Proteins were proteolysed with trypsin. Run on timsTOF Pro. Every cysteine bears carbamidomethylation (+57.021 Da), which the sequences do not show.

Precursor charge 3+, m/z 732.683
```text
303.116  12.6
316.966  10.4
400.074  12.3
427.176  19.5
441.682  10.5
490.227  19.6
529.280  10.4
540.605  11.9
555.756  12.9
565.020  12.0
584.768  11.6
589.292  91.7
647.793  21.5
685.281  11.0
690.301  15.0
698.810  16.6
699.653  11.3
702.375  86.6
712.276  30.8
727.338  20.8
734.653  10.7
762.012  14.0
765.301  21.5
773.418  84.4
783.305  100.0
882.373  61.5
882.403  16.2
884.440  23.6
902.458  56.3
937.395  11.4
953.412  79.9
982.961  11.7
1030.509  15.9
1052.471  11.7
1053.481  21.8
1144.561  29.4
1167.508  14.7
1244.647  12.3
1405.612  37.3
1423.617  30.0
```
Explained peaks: {"b7": 783.305, "y5": 589.292, "y6": 702.375, "y7": 773.418, "b9": 953.412, "b8": 882.373, "y8": 902.458, "b13-18": 1405.612, "b6": 712.276, "b13": 1423.617, "y10": 1144.561, "y8-18": 884.440, "b12^2": 647.793, "b7-18": 765.301, "y4": 490.227, "y9": 1030.509, "b18^2": 982.961, "b10": 1052.471}
Top candidate: ELHCGDAVAVNQEALVEEGR (0.99)
Molecular formula: C90H146N28O34S
Share of listed intensity explained: 73%
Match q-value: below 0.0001
Observed mass: 2195.027 Da